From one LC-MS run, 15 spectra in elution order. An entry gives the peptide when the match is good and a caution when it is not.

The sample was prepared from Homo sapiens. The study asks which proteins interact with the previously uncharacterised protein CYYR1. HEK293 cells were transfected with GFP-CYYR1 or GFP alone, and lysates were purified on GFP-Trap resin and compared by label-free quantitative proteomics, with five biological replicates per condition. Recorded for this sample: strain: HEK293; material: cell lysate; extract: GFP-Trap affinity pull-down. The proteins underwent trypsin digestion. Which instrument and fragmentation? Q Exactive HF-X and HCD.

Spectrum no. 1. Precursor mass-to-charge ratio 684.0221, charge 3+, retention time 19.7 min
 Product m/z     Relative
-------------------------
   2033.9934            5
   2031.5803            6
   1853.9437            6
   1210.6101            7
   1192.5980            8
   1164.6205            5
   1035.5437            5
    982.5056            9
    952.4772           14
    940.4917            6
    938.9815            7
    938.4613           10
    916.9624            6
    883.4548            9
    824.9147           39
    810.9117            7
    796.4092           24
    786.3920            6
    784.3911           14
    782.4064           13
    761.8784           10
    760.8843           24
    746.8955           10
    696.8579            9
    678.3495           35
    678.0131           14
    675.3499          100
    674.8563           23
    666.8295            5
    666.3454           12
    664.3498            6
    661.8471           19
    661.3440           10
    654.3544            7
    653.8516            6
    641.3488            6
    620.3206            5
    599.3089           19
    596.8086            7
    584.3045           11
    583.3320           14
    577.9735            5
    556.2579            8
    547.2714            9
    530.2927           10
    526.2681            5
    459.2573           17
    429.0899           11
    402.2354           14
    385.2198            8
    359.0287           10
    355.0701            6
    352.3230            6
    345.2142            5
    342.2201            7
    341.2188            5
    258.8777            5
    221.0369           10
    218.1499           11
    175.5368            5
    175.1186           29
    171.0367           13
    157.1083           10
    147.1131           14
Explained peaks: y1 (147.1131), y2 (218.1499), y4 (402.2354), y5 (459.2573), y13-NH3²⁺ (526.2681), y6 (530.2927), b12-NH3²⁺ (547.2714), b13²⁺ (584.3045), b15²⁺ (661.3440), p-H2O³⁺ (678.0131), p-NH3³⁺ (678.3495), b16²⁺ (696.8579), b17²⁺ (760.8843), b18²⁺ (796.4092), y19-NH3²⁺ (810.9117), b19²⁺ (824.9147), y10 (883.4548), b21²⁺ (916.9624), y22-H2O²⁺ (938.4613), y22-NH3²⁺ (938.9815), y11 (940.4917), b22²⁺ (952.4772), b10 (982.5056)
Best candidate: RAQGRGEVGAGAGPGAQAGPSAK (90%)
Protein's organism: Homo sapiens

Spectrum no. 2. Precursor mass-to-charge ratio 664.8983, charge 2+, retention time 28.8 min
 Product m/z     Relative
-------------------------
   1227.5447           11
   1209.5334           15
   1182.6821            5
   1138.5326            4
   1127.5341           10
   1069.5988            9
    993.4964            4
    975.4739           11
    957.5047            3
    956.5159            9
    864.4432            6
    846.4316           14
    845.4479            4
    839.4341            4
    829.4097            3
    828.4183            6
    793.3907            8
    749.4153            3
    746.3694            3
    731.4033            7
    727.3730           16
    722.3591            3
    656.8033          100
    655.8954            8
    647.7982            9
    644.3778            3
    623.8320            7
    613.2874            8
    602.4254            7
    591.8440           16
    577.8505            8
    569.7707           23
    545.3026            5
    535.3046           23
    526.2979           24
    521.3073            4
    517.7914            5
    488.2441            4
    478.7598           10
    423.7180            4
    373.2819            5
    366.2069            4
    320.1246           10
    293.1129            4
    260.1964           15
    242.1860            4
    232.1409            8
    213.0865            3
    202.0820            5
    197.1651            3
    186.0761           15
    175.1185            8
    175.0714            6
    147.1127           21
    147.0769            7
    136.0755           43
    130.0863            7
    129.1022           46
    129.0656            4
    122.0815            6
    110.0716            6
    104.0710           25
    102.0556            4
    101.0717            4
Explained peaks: E immonium (102.0556), a2 (129.1022), y1-NH3 (130.0863), y1 (147.1127), y2-H2O (242.1860), y2 (260.1964), y3 (373.2819), b9²⁺ (478.7598), b10-H2O²⁺ (526.2979), b10²⁺ (535.3046), y10-H2O²⁺ (577.8505), b11²⁺ (591.8440), y5 (602.4254), p-H2O²⁺ (655.8954), b7 (727.3730), b8 (828.4183), b9 (956.5159), b10 (1069.5988), b11 (1182.6821)
Best candidate: VGGRLEDTKLIK (90%)
Protein's organism: Homo sapiens

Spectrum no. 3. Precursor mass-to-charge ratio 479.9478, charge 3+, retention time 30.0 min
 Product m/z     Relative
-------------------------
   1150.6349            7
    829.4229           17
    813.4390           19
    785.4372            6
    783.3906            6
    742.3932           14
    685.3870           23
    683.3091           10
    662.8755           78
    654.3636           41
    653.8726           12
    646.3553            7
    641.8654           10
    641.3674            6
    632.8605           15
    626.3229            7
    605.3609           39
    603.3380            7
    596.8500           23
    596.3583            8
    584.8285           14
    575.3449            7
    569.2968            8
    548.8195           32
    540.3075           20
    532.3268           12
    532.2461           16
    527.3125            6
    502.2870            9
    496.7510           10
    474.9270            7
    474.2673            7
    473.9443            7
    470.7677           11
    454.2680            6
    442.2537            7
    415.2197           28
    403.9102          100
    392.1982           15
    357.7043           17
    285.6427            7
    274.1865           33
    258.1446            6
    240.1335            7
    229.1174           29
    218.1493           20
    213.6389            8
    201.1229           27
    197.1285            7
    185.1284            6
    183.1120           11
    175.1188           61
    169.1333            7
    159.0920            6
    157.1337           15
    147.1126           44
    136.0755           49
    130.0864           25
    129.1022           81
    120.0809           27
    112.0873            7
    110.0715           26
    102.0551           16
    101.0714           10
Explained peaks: Q immonium (101.0714), E immonium (102.0551), R-NH3 immonium (112.0873), y1 (175.1188), a2 (201.1229), b2 (229.1174), y10³⁺ (403.9102), y3-NH3 (442.2537), p-H2O³⁺ (473.9443), p-NH3³⁺ (474.2673), y9-NH3²⁺ (540.3075), y9²⁺ (548.8195), y10-H2O²⁺ (596.3583), y10-NH3²⁺ (596.8500), y10²⁺ (605.3609), y11-H2O²⁺ (653.8726), y11-NH3²⁺ (654.3636), y11²⁺ (662.8755)
Best candidate: IDLGERPVVQRR (90%)
Protein's organism: Homo sapiens

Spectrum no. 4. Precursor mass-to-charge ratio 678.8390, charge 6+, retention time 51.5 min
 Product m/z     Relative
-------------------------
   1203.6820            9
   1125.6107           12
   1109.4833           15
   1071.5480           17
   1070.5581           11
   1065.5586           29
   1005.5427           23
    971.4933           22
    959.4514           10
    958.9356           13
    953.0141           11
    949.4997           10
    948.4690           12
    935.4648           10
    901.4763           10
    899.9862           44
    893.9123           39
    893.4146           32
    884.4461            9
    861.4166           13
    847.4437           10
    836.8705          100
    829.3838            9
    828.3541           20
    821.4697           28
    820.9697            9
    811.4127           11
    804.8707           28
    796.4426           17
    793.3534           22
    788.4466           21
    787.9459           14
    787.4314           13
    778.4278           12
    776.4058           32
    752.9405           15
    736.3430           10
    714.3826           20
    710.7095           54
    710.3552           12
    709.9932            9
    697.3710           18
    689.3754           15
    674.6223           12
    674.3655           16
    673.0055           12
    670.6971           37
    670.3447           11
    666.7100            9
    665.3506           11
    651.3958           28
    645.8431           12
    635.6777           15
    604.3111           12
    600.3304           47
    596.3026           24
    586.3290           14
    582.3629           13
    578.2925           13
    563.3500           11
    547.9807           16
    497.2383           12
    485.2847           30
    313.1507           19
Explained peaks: b12-NH3²⁺ (586.3290), y18³⁺ (709.9932), y12²⁺ (736.3430), y13²⁺ (793.3534), y14-CH4SO²⁺ (804.8707), y6 (811.4127), y14-NH3²⁺ (828.3541), y14²⁺ (836.8705), y15-CH4SO²⁺ (861.4166), y15²⁺ (893.4146), y15²⁺ iso1 (893.9123), y7 (948.4690), y16²⁺ (958.9356)
Best candidate: AAPQSPSVPKKPGPPVLSSDPNMLSNEEAGHHFEQM(ox)LK (60%)

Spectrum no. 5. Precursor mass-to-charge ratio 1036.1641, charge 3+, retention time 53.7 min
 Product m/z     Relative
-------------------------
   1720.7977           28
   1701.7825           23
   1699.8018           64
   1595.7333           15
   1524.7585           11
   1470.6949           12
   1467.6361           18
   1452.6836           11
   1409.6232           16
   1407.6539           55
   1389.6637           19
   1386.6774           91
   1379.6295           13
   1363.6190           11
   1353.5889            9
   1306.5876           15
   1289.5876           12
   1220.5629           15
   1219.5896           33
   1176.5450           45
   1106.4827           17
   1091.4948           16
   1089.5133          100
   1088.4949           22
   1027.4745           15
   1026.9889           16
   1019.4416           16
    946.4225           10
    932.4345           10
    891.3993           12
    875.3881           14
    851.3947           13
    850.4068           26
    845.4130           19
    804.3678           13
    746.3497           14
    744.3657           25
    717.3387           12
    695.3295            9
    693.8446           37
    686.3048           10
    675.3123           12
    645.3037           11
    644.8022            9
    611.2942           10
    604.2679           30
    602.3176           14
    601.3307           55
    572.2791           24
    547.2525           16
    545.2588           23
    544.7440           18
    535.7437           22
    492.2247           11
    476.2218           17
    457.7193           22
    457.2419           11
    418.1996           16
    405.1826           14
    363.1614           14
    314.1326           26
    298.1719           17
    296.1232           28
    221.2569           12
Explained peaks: internal PSE-H2O (296.1232), internal PSE (314.1326), y3 (418.1996), b9-H2O²⁺ (457.7193), b11-H2O²⁺ (544.7440), y10²⁺ (545.2588), y4 (547.2525), b5 (572.2791), y5 (604.2679), b13-H2O²⁺ (644.8022), b13-NH3²⁺ (645.3037), y13²⁺ (693.8446), b14-H2O²⁺ (695.3295), y6 (717.3387), b7 (744.3657), b8 (845.4130), y16²⁺ (850.4068), y8 (891.3993), b9 (932.4345), b11-H2O (1088.4949), y10 (1089.5133), y11 (1176.5450), b12 (1219.5896), b13-NH3 (1289.5876), y13 (1386.6774), b14-H2O (1389.6637), b14 (1407.6539), y16 (1699.8018), b17 (1720.7977)
Best candidate: RNSVDTATSSSLSTPSEPLSPTSSLGEERN (90%)
Protein's organism: Homo sapiens

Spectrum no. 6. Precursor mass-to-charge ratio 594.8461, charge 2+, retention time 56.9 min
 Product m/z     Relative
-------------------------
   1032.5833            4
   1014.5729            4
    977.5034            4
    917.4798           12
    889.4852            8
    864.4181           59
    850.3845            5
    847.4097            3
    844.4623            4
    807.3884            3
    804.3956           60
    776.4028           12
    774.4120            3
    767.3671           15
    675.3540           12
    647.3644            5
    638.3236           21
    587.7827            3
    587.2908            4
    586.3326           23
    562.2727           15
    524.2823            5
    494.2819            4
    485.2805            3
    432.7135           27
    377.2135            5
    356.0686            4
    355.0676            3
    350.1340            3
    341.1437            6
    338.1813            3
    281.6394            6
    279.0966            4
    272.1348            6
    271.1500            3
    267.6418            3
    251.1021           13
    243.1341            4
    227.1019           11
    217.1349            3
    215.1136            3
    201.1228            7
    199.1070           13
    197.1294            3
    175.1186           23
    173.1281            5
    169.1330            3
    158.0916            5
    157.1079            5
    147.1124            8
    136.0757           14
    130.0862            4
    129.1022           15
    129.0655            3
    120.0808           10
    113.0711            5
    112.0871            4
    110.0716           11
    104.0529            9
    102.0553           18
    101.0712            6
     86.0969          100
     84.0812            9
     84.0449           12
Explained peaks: Q-NH3 immonium (84.0449), L/I immonium (86.0969), Q immonium (101.0712), R-NH3 immonium (112.0871), F immonium (120.0808), y1-H2O (157.1079), y1-NH3 (158.0916), y1 (175.1186), y2-NH3 (215.1136), b2 (272.1348), p-NH3²⁺ (586.3326), b7 (844.4623), b9 (1014.5729), y9 (1032.5833)
Best candidate: RDLLFQALGR (90%)
Protein's organism: Homo sapiens
Another precursor seems to contribute: NRYQLEIPENFTTR/3 at m/z 594.30, with b2 (271.1500), y3 (377.2135), y4 (524.2823), b4 (562.2727), y5 (638.3236), b5 (675.3540), y6 (767.3671), b6 (804.3956), y7 (864.4181), b7 (917.4798), y8 (977.5034)

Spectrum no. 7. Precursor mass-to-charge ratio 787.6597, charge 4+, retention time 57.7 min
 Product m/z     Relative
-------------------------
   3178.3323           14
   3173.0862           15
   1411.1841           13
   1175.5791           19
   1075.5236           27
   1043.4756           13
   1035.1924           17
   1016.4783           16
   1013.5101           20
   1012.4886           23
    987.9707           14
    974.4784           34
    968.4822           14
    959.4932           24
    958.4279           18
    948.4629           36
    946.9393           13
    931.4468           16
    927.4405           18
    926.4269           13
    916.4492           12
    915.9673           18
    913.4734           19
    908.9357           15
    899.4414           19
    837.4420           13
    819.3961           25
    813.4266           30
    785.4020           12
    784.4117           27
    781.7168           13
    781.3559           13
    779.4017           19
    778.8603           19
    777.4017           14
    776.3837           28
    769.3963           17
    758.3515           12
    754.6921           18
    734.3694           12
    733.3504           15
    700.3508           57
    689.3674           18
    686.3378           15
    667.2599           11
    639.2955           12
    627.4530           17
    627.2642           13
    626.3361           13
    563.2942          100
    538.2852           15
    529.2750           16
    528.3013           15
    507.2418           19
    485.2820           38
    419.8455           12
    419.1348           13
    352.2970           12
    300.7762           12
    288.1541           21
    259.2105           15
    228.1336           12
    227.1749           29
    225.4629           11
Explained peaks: b2 (227.1749), y8²⁺ (538.2852), y4 (563.2942), y5 (700.3508), y6 (813.4266), y13²⁺ (819.3961), b14²⁺ (837.4420), y24³⁺ (974.4784)
Best candidate: ILANLDRETVQEKYQDGVYVLHPQYR (90%)
Protein's organism: Homo sapiens

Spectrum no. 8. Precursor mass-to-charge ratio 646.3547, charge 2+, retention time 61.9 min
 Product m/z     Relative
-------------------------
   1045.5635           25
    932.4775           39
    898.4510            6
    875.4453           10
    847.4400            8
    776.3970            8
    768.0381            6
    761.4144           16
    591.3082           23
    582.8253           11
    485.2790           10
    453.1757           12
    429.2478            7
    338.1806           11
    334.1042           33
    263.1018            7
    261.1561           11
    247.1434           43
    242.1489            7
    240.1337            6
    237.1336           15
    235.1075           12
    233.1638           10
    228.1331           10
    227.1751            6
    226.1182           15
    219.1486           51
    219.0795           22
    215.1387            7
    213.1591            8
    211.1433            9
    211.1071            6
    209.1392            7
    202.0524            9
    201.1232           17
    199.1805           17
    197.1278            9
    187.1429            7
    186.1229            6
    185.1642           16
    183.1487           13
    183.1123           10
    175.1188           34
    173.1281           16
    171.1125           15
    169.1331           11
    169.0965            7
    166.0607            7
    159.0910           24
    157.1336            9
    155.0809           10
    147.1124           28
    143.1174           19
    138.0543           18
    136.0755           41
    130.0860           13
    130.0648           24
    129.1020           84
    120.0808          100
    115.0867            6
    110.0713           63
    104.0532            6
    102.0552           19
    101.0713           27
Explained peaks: E immonium (102.0552), F immonium (120.0808), y1 (175.1188), a2 (219.1486), b2 (247.1434), y5 (591.3082), y7 (761.4144), y9 (932.4775), y10 (1045.5635)
Best candidate: VFLGNGISELSR (99%)
Protein's organism: Homo sapiens

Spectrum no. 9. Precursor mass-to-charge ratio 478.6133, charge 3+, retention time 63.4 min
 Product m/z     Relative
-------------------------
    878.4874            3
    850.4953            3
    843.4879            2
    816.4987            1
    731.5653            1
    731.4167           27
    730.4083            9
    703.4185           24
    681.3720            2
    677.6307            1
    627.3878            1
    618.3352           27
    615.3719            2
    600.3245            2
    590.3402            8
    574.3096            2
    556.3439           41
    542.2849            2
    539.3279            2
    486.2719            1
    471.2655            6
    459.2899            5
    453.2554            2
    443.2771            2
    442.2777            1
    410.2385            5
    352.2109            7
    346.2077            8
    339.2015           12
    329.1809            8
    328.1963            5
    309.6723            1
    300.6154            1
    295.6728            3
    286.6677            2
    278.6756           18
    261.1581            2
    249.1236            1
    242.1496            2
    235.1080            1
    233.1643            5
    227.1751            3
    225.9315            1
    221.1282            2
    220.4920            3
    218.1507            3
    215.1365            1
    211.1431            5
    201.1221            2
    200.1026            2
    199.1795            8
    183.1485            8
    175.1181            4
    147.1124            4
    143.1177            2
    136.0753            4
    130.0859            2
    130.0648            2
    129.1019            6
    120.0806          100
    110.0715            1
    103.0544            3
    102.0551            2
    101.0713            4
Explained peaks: Q immonium (101.0713), F immonium (120.0806), y1-H2O (129.1019), y1-NH3 (130.0859), y1 (147.1124), internal PI-CO (183.1485), internal QA (200.1026), y2-NH3 (201.1221), internal PI (211.1431), y2 (218.1507), internal TF-CO (221.1282), internal FL-CO (233.1643), internal IQ (242.1496), internal TF (249.1236), internal FL (261.1581), y5²⁺ (278.6756), b6²⁺ (309.6723), y3-H2O (328.1963), y3-NH3 (329.1809), internal PIQ (339.2015), y3 (346.2077), y6²⁺ (352.2109), internal PIQA (410.2385), b5-H2O (453.2554), y4 (459.2899), b5 (471.2655), internal FPIQ (486.2719), y5 (556.3439), a6 (590.3402), b6-H2O (600.3245), b6 (618.3352), y6 (703.4185), b7 (731.4167), y7 (816.4987), a8 (850.4953), b8 (878.4874)
Best candidate: GRGVTFLFPIQAK (99%)
Protein's organism: Homo sapiens

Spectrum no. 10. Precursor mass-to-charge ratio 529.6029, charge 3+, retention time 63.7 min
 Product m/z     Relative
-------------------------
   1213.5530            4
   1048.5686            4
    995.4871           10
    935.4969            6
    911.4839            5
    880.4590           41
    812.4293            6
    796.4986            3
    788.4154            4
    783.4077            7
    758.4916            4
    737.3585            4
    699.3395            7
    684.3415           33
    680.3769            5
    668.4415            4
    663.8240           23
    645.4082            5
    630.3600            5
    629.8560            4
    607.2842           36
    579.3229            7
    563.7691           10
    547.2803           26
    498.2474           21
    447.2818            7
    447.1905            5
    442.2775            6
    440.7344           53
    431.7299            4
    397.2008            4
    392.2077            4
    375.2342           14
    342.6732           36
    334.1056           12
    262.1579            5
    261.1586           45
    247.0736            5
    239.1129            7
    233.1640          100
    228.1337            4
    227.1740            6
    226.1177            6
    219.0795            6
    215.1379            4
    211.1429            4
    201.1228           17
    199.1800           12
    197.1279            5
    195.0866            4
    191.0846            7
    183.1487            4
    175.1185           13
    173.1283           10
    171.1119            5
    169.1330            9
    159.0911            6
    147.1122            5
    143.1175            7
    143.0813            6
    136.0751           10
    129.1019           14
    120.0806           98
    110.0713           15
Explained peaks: H immonium (110.0713), F immonium (120.0806), internal PV-CO (169.1330), internal LS-CO (173.1283), y1 (175.1185), internal SM-CO (191.0846), internal HG (195.0866), internal PV (197.1279), internal LS (201.1228), internal SM (219.0795), a2 (233.1640), internal MD (247.0736), b2 (261.1586), internal SMD (334.1056), y6²⁺ (342.6732), y3 (375.2342), y7²⁺ (392.2077), y8-H2O²⁺ (431.7299), y8²⁺ (440.7344), internal LSMD (447.1905), y9²⁺ (498.2474), y5 (547.2803), y10²⁺ (563.7691), y11²⁺ (607.2842), y12²⁺ (663.8240), y6 (684.3415), y13²⁺ (737.3585), y7 (783.4077), y8 (880.4590), y9 (995.4871), y11 (1213.5530)
Best candidate: LFLSMDPVHGDISR (99%)
Protein's organism: Homo sapiens

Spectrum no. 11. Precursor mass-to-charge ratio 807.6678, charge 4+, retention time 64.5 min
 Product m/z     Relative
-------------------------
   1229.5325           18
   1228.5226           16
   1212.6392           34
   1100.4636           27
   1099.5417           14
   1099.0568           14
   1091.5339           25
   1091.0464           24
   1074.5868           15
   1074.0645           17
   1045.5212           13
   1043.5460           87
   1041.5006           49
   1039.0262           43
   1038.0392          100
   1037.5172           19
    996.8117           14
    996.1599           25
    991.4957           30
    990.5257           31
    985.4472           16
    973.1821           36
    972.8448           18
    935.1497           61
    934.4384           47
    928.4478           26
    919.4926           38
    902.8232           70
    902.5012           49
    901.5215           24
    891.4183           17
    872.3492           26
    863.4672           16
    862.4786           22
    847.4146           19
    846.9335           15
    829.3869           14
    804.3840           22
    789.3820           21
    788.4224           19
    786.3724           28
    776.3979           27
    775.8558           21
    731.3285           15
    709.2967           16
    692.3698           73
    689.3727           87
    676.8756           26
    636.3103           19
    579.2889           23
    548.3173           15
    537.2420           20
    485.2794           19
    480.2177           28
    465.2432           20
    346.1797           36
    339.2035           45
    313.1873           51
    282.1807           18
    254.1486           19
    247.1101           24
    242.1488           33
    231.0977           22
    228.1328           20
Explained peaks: internal LGG (228.1328), internal PAL (282.1807), internal PLQ (339.2035), y4 (548.3173), y6 (692.3698), y23³⁺ (776.3979), b8-H2O (786.3724), y7-NH3 (788.4224), b8 (804.3840), y8 (862.4786), y27³⁺ (902.5012), y9 (919.4926), y10 (990.5257), y21²⁺ (1043.5460), y22-NH3²⁺ (1099.0568), y24²⁺ (1212.6392)
Best candidate: QGSYSPALPLQPLGGHKGTGYQAGGLGSPYLR (90%)
Protein's organism: Homo sapiens

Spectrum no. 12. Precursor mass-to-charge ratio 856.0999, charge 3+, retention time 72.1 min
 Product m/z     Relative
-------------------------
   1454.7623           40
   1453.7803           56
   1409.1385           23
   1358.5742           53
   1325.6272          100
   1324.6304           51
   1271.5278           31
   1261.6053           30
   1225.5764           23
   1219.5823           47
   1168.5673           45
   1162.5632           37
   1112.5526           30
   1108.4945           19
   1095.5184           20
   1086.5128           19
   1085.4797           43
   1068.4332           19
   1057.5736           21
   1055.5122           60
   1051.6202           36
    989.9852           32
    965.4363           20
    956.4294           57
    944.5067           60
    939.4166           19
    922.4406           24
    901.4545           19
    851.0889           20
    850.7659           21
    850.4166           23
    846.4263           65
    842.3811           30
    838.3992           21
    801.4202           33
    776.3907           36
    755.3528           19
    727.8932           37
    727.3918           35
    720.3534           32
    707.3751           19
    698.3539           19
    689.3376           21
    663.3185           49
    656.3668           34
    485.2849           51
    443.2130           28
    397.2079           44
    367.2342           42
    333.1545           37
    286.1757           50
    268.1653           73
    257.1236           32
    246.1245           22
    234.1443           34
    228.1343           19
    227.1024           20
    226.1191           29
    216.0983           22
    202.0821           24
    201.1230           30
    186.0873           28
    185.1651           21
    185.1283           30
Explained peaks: b2-NH3 (226.1191), y6 (656.3668), y14²⁺ (801.4202), b7 (850.4166), y8 (901.4545), b8 (965.4363), y17²⁺ (989.9852), y18²⁺ (1055.5122), y20²⁺ (1162.5632), y21²⁺ (1219.5823)
Best candidate: KNTIMFDDIGRNFLMNPQNGLK (90%)
Protein's organism: Homo sapiens

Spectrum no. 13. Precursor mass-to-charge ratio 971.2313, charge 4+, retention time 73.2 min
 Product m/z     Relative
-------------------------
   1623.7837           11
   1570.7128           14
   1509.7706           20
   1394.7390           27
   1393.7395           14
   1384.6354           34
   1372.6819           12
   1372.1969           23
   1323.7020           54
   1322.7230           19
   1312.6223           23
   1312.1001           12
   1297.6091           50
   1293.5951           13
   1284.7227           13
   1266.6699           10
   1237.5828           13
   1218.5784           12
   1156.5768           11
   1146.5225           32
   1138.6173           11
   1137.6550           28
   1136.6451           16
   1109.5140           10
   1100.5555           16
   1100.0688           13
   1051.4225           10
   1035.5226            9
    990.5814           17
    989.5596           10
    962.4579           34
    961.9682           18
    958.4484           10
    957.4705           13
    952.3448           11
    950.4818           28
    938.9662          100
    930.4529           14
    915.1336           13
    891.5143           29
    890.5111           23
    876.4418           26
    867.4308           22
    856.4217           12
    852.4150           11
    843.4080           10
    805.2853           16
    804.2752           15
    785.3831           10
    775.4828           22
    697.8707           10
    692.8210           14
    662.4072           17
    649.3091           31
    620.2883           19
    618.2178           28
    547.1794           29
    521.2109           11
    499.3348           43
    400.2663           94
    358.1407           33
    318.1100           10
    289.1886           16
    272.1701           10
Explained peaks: b4 (521.2109), b5 (620.2883), y12²⁺ (649.3091), y13²⁺ (692.8210), y7 (785.3831), b15-H2O²⁺ (843.4080), b15²⁺ (852.4150), y8 (856.4217), b17²⁺ (950.4818), y9 (957.4705), b19²⁺ (1035.5226), b20²⁺ (1100.0688), b21²⁺ (1156.5768), y23-H2O²⁺ (1218.5784), y12 (1297.6091), y13 (1384.6354), y14 (1570.7128)
Best candidate: GHYYVPLLRAEETSSPVIGELWSPDQTAEASHVSR (90%)
Protein's organism: Homo sapiens

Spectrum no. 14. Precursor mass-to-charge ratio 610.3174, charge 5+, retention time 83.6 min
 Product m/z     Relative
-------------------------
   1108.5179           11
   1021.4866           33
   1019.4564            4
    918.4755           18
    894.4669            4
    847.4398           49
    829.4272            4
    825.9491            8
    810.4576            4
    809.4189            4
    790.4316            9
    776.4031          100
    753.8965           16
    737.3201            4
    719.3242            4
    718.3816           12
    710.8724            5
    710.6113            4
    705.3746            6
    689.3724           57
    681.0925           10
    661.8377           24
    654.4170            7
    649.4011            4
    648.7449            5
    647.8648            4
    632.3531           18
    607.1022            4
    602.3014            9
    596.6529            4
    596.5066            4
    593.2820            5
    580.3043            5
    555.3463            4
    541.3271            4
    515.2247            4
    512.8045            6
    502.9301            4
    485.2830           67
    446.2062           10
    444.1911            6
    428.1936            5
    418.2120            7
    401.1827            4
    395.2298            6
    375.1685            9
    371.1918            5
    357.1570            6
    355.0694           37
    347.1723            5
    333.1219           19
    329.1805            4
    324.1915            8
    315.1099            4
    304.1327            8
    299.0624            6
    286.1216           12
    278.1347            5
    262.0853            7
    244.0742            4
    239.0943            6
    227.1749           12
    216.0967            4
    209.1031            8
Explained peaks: b2 (209.1031), y16³⁺ (596.6529), y11²⁺ (647.8648), y12²⁺ (705.3746), y14²⁺ (790.4316), y15²⁺ (825.9491), y7-NH3 (847.4398), y16²⁺ (894.4669)
Best candidate: AHTSAHQWDLLHAGLDAFLVVGDVYRR (60%)

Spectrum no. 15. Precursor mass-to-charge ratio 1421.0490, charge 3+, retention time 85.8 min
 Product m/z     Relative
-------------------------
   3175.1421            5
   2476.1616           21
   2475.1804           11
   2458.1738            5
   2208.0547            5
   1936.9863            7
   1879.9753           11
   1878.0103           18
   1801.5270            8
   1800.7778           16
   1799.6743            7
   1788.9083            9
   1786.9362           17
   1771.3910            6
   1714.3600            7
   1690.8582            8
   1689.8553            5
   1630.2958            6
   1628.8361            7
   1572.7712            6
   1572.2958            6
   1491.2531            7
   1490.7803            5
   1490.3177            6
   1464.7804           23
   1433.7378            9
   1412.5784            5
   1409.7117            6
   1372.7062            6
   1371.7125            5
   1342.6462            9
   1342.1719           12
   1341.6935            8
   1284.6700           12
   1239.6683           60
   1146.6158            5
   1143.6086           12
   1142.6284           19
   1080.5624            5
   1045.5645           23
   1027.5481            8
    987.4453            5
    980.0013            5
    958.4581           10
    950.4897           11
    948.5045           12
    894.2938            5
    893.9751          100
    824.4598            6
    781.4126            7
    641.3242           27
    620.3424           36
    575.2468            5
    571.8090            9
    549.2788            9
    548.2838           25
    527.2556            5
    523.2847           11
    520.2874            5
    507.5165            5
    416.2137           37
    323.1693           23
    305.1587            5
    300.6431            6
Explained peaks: internal PPQ (323.1693), y4 (416.2137), y10²⁺ (523.2847), y5-NH3 (527.2556), internal PPQPQ (548.2838), y11²⁺ (571.8090), b6-H2O (575.2468), y12²⁺ (620.3424), y6 (641.3242), y17²⁺ (893.9751), y9 (948.5045), b10-H2O (987.4453), y20²⁺ (1027.5481), y10 (1045.5645), y11 (1142.6284), y12 (1239.6683), y25²⁺ (1341.6935), y27²⁺ (1433.7378), y14 (1464.7804), y28²⁺ (1490.3177), y30²⁺ (1628.8361), y17 (1786.9362), y36²⁺ (1936.9863), b20 (2208.0547), b23-NH3 (2458.1738), b23 (2475.1804)
Best candidate: ETSAGFQNGLNYIAIDVREEPGLPPQPQPPPPPLPQPGDK (90%)
Protein's organism: Homo sapiens